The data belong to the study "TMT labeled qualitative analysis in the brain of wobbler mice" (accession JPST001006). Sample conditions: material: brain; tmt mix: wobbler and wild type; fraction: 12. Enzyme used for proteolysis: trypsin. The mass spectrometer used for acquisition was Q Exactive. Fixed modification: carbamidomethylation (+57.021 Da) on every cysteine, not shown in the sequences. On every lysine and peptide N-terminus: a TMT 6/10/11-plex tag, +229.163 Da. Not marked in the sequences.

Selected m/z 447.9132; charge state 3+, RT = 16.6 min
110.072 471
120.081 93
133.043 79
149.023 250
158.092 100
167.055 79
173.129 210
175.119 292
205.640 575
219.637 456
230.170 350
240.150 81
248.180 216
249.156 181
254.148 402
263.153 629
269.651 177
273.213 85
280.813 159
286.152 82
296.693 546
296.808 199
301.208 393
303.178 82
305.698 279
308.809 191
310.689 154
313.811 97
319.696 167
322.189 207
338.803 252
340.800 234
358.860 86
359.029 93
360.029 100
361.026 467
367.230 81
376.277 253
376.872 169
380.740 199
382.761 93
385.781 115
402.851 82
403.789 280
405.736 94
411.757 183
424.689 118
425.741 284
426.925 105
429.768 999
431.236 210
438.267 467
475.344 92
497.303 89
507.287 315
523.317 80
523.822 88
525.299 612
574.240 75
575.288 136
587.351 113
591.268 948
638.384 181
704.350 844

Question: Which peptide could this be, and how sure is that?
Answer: AHSLLCQQR, probability 0.99

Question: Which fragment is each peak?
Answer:
- 110.07: imm(H)
- 133.04: imm(C(cam))
- 158.09: y_1-NH3
- 175.12: y_1
- 219.64: b_2²⁺
- 230.17: intact tag
- 254.15: b_3-H2O²⁺
- 263.15: b_3²⁺
- 273.21: a_1
- 286.15: y_2-NH3
- 301.21: b_1
- 303.18: y_2
- 310.69: b_4-H2O²⁺
- 319.70: b_4²⁺
- 367.23: b_5-H2O²⁺
- 431.24: y_3
- 438.27: b_2
- 497.30: a_3
- 507.29: b_3-H2O
- 525.30: b_3
- 574.24: y_4-NH3
- 591.27: y_4
- 638.38: b_4
- 704.35: y_5

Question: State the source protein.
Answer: 7-methylguanosine phosphate-specific 5'-nucleotidase (Nt5c3b, Q3UFY7), residues 109 to 117.

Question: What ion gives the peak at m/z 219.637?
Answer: What appears at m/z 219.637 is b_2²⁺, namely the first 2 residues (AH), charge 2+.